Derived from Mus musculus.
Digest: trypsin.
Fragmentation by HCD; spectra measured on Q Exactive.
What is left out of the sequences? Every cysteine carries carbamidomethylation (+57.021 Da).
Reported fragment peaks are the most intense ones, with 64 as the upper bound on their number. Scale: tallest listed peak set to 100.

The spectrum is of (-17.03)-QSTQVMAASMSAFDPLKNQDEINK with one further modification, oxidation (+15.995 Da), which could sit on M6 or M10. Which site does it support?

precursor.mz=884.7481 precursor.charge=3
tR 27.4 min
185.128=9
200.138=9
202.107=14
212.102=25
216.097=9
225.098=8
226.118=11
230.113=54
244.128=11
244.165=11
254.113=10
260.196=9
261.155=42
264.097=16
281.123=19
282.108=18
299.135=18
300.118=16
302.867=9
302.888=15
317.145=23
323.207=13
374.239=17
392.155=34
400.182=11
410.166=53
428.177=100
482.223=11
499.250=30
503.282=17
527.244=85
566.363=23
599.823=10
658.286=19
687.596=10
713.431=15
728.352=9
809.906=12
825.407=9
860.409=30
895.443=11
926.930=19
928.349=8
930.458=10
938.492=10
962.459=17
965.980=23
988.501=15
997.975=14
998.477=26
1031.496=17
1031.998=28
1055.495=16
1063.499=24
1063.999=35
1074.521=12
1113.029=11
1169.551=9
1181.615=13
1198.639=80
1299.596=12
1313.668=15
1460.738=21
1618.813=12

It sits on M10: (-17.03)-QSTQVMAASM(+15.99)SAFDPLKNQDEINK. Placement on M10 fits b6 at 658.286, y16^2+ at 926.930 and y17^2+ at 962.459; placement on M6 does not.

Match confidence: 99%
Fragment matches: 212.102 int(TQ-18) | 230.113 int(TQ) | 244.128 y2-17 | 261.155 y2 | 282.108 b3-18 | 299.135 int(STQ-18) | 300.118 b3 | 317.145 int(STQ) | 374.239 y3 | 400.182 a4 | 410.166 b4-18 | 428.177 b4 | 499.250 a5 | 503.282 y4 | 527.244 b5 | 599.823 y10^2+ | 658.286 b6 | 728.352 y6-18 | 809.906 y14^2+ | 860.409 y7 | 926.930 y16^2+ | 930.458 y17-64^2+ | 962.459 y17^2+ | 965.980 y18-64^2+ | 988.501 y8 | 997.975 y18^2+ | 998.477 y18^2+ 13C | 1031.496 y19-64^2+ | 1031.998 y19-64^2+ 13C | 1063.499 y19^2+ | 1063.999 y19^2+ 13C | 1113.029 y20^2+ | 1181.615 y10-17 | 1198.639 y10 | 1313.668 y11 | 1460.738 y12 | 1618.813 y14